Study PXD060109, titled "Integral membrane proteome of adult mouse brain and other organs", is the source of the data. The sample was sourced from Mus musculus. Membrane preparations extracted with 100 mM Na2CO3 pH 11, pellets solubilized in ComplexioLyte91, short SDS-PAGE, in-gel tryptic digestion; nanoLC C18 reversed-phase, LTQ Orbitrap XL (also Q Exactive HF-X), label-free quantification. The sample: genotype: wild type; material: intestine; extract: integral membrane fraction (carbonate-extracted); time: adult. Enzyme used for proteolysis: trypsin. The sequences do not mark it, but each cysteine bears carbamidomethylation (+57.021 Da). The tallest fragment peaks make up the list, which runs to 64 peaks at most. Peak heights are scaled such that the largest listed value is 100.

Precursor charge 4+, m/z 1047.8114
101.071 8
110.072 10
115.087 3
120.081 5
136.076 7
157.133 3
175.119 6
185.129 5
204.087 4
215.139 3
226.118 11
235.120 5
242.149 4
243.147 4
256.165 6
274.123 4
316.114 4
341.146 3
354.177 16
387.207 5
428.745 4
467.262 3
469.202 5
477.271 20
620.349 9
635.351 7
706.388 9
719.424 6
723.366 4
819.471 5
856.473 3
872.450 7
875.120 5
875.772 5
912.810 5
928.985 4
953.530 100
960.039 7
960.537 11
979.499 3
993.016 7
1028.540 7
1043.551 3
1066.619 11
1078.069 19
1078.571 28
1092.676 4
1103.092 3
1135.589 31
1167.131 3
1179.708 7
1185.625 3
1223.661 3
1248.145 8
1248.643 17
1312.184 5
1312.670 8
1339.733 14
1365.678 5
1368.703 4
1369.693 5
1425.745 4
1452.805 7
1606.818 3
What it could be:
#1 ALALEHALCLTGDGLAHLQAVDPQQLLCLIPHVQVFAR: firm, 99%
Modifications: only the fixed ones | Chemical formula: C187H303N53O52S2 | Calculated monoisotopic mass: 4187.2136 Da | Error: +0.7 ppm | Explained intensity: 88% | Cleavages seen: 25 of 37 | Order taken from the database: A1-L2, L4-H6, L10-D13, G14-A16, P23-Q24, Q34-A37
Ions assigned: 101.071 (imm(Q)) | 110.072 (imm(H)) | 120.081 (imm(F)) | 157.133 (a2) | 175.119 (y1) | 185.129 (b2) | 215.139 (LT internal) | 226.118 (PQ internal) | 235.120 (PH internal) | 242.149 (LQ internal) | 256.165 (b3) | 274.123 (LC internal) | 341.146 (DPQ internal) | 354.177 (PQQ internal) | 387.207 (LCL internal) | 428.745 (y7^2) | 467.262 (PQQL internal) | 469.202 (DPQQ internal) | 477.271 (y8^2) | 620.349 (y5) | 635.351 (b6) | 706.388 (b7) | 719.424 (y6) | 819.471 (b8) | 856.473 (y7) | 872.450 (b17^2) | 875.120 (b25^3) | 912.810 (b26^3) | 928.985 (b18^2) | 953.530 (y8) | 960.039 (y16^2) | 960.537 (y16^2 13C) | 979.499 (b9) | 993.016 (b19^2) | 1028.540 (b20^2) | 1043.551 (p-NH3^4) | 1066.619 (y9) | 1078.069 (b21^2) | 1078.571 (b21^2 13C) | 1135.589 (b22^2) | 1179.708 (y10) | 1248.145 (b24^2) | 1248.643 (b24^2 13C) | 1312.184 (b25^2) | 1339.733 (y11) | 1365.678 (b13) | 1368.703 (b26^2) | 1452.805 (y12) | 1606.818 (b16)